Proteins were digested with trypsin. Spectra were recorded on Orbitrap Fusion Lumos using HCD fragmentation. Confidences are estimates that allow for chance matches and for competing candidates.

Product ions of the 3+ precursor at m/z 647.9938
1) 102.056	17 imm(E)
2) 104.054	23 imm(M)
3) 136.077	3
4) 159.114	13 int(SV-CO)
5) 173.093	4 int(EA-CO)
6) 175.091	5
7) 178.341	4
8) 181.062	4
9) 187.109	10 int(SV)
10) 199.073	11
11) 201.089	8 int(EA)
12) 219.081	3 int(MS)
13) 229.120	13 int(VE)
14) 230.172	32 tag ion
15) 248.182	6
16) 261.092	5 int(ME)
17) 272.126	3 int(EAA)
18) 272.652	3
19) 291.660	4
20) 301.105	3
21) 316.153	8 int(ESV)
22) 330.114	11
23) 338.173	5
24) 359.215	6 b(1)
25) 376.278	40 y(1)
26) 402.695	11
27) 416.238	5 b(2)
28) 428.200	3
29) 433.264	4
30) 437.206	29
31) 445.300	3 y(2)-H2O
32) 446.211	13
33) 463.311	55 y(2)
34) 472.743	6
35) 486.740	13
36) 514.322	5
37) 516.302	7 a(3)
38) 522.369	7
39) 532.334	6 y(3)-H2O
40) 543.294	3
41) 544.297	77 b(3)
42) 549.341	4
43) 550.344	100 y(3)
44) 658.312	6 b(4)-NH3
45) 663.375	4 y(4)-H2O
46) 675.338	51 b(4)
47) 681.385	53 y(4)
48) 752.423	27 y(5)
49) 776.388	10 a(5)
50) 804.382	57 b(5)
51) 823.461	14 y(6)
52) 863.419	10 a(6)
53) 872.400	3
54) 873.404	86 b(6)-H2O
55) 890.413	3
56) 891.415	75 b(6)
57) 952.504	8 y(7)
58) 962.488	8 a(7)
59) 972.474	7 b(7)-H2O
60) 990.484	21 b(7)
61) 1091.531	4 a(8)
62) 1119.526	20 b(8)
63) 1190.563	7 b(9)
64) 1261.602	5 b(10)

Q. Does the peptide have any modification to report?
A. The answer is yes: a TMT 6/10/11-plex tag on the N-terminus and a TMT 6/10/11-plex tag on K14.

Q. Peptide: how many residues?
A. 14 residues.

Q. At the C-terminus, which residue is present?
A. Lysine [K].

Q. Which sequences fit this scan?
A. [+229.1629]-EGQMESVEAAMSSK[+229.1629]
Confidence: confident

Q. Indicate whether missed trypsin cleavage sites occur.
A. No site was missed.

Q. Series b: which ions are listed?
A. b1, b2, b3, b4, b5, b6, b7, b8, b9 and b10.

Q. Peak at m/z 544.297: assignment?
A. The identity of the m/z 544.297 peak is b(3): the first 3 residues (EGQ), charge 1+.